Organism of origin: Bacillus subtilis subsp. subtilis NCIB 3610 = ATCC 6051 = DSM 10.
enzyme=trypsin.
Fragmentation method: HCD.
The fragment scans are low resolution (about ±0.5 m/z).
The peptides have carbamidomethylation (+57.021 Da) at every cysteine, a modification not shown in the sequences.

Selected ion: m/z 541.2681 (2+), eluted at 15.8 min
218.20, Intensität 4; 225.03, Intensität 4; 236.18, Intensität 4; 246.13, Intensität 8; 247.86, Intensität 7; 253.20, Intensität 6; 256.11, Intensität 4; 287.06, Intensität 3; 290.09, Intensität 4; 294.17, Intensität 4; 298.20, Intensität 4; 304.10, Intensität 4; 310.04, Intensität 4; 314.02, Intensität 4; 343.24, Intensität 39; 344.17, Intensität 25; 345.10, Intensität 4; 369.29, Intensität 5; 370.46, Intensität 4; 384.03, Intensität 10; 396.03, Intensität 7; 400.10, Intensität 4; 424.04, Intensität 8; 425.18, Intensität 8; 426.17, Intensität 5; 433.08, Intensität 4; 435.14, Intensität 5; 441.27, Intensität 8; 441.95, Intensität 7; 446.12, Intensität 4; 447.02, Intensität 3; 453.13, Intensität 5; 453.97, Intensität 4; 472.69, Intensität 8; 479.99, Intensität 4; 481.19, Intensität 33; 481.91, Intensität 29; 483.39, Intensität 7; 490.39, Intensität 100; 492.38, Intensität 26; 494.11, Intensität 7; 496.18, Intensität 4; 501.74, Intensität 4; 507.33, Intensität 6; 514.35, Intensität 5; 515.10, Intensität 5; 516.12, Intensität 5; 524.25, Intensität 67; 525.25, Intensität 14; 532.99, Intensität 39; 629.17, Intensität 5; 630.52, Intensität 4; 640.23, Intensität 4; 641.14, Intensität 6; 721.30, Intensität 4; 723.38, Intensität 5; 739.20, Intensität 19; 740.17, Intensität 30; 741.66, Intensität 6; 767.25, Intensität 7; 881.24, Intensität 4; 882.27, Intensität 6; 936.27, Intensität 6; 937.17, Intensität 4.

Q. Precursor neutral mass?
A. That works out to 1080.522 Da: (m/z − 1.00728) × 2.

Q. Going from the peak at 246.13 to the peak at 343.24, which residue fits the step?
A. The difference is 97.11, which corresponds to proline (P), residue mass 97.05.

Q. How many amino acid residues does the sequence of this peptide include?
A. Peptide length = 10 residues.

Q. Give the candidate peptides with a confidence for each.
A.
1) VTDHNGDPVK	near certain

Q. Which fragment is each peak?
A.
- y(2), 246.13
- y(3), 343.24
- y(7)++, 384.03
- b(4), 453.13
- b(7), 739.20
- b(3)-H2O, 298.20
- b(4)-H2O, 435.14
- b(7)-H2O, 721.30
- a(4), 425.18
- y(8)++ or y(4)-NH3, 441.27

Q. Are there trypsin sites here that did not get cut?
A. No, none.

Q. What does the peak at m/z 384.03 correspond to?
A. m/z 384.03: y(7)++, the last 7 residues (HNGDPVK), charge 2+.

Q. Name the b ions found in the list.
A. b4 and b7.

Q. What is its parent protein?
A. Copper transport protein CutJ (cutJ, C0SP95), residues 464 to 473.